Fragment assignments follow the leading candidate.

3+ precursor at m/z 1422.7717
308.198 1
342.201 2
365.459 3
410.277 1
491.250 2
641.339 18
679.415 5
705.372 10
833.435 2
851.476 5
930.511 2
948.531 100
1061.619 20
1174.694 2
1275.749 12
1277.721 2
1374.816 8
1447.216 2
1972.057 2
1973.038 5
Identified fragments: 641.339 (y6+), 851.476 (y8+), 948.531 (y9+), 1061.619 (y10+), 1174.694 (y11+), 1275.749 (y12+), 1374.816 (y13+), 342.201 (b3+), 833.435 (b8+), 1972.057 (b19+), 308.198 (IPP internal), 410.277 (PLAK internal), 491.250 (IDVY internal)
Plausible peptides:
- IIDVYAGTPLAKPATPSYIGYNEETNLVTIIPPLPGGWPK (probable)
Mods: none
Chemical formula: C201H309N45O57
Intensity explained: 86%
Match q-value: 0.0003
From protein: Lipoprotein (MXAN_7039, Q1CWS1)
Taxon: Myxococcus xanthus
Order taken from the database: I1-D3, V4-T8, P9-I19, G20-L27, P33-L34, P35-K40

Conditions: The biological material was derived from Myxococcus xanthus DK 1622. The sample: strain: DK1622 derivative. Cleaved with trypsin. The data come from Q Exactive.